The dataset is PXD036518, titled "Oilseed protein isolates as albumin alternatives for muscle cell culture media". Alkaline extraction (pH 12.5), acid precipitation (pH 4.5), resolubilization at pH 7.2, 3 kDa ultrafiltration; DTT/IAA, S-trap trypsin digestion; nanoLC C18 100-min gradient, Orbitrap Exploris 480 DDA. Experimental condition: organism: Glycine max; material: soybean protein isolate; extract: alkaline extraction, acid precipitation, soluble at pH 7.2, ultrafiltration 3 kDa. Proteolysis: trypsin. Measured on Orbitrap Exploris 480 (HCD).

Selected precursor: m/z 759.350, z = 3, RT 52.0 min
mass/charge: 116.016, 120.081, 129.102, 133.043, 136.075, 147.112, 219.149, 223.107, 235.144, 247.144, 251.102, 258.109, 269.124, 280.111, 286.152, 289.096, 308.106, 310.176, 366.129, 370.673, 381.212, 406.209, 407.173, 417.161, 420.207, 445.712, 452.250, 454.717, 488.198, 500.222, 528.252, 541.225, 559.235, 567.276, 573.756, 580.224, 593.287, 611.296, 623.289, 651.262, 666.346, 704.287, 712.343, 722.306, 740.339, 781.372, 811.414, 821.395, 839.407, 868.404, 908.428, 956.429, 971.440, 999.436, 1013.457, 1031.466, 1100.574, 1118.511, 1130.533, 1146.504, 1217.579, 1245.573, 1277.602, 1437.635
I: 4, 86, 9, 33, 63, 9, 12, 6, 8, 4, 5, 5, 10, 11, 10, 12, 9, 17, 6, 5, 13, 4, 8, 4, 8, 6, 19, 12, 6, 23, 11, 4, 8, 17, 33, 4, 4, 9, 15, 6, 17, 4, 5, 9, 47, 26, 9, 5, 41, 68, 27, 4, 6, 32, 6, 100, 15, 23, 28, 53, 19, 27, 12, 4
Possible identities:
  ERPPMEVC(+57.02)FVYSDVDAAYK, 0.99
Mods: carbamidomethylation on C8 | Calculated monoisotopic mass: 2275.0289 Da | Matched intensity: 87% | Backbone bonds with an ion: 15 of 18 | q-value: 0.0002 | Protein match: VOC domain-containing protein (LOC100527071, C6T374) | Taxon: Glycine max
Fragment annotation: {"y1": 147.112, "y2": 310.176, "y3": 381.212, "y4": 452.250, "y5": 567.276, "y6": 666.346, "y7": 781.372, "y8": 868.404, "y9": 1031.466, "y10": 1130.533, "y11": 1277.602, "y12": 1437.635, "b2": 286.152, "b5": 611.296, "b6": 740.339, "b6++": 370.673, "b7": 839.407, "b7++": 420.207, "b8": 999.436, "b8++": 500.222, "b9": 1146.504, "b9++": 573.756, "b10": 1245.573, "b10++": 623.289, "y1-H2O": 129.102, "y9-H2O": 1013.457, "b2-NH3": 269.124, "b5-H2O": 593.287, "b7-H2O": 821.395, "a6": 712.343, "a7": 811.414, "a8": 971.440, "a9": 1118.511, "a10": 1217.579, "internal FV-CO": 219.149, "internal YS-CO": 223.107, "internal FV": 247.144, "internal YS": 251.102, "internal DAA": 258.109, "internal C(+57.02)F-CO": 280.111, "internal C(+57.02)F": 308.106, "internal YSD": 366.129, "internal VC(+57.02)F": 407.173, "internal SDVD": 417.161, "imm. F": 120.081, "imm. C(cam)": 133.043, "imm. Y": 136.075}